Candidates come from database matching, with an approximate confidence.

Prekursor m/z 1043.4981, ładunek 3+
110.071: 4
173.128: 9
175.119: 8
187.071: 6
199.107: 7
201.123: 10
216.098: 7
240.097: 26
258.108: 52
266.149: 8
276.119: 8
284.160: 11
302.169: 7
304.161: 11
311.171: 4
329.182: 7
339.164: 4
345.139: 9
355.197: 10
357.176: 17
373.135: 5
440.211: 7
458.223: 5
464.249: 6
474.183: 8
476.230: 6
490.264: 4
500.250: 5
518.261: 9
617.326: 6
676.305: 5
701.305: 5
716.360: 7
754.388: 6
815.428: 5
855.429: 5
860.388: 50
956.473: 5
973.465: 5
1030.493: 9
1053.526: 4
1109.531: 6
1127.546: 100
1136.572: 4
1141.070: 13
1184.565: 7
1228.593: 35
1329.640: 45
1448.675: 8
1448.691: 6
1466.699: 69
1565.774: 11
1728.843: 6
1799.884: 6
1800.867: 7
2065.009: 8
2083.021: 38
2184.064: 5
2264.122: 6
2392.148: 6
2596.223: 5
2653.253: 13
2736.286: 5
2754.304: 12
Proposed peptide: SSTVTGGEEPTPSVAYVHTTPGLPSGWEER
Posterior probability: 0.99
Molecular formula: C136H206N36O49 | Monoisotopic mass: 3127.4734 Da | Share of listed intensity explained: 78% | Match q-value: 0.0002 | Order taken from the database: S1-T3, G7-E9, P12-V14, H18-T19, P24-S25, G26-E28
Annotation:
175.119 y1
304.161 y2
676.305 y5
860.388 y7
973.465 y8
1030.493 y9
1127.546 y10
1228.593 y11
1466.699 y13
1565.774 y14
1728.843 y15
1799.884 y16
2083.021 y19
2184.064 y20
1141.070 y21²⁺
2596.223 y24
2653.253 y25
2754.304 y26
276.119 b3
476.230 b5
1109.531 y10-H2O
1448.691 y13-H2O
2065.009 y19-H2O
2392.148 y22-H2O
2736.286 y26-H2O
258.108 b3-H2O
357.176 b4-H2O
458.223 b5-H2O
701.305 b8-H2O
173.128 int. TV-CO
187.071 int. GE
199.107 int. PT
201.123 int. TV
216.098 int. TGG
266.149 int. PSV-H2O
284.160 int. PSV
302.169 int. TVT
345.139 int. TGGE
355.197 int. PSVA
373.135 int. GGEE
518.261 int. PSVAY
617.326 int. PSVAYV
110.071 immonium H

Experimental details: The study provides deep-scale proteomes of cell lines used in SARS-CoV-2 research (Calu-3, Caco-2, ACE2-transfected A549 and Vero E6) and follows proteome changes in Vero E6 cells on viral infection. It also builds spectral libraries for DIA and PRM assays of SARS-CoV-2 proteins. Digestion of the proteins employed trypsin. Instrument used: Orbitrap Fusion Lumos.